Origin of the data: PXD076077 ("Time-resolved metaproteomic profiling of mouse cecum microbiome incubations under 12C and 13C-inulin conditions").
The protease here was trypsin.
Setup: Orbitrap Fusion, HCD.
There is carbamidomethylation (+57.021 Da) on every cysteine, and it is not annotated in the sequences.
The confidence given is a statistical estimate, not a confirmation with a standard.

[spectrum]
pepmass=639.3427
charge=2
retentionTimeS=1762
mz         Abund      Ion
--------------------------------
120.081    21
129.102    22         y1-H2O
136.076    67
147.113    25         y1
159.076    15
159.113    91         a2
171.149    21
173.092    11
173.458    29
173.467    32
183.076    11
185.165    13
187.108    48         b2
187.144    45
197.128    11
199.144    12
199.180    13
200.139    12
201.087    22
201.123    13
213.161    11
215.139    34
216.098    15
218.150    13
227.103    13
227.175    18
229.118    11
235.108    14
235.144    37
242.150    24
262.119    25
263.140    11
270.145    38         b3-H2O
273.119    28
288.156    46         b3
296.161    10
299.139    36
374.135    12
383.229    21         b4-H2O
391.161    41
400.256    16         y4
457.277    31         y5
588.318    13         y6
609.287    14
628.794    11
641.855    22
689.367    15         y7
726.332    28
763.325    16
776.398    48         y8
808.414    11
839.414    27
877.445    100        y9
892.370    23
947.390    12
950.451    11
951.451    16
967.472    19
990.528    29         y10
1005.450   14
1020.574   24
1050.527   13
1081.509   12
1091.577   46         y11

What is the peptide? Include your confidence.
#1 SVTLTSTMGPGVK | very strong, 99%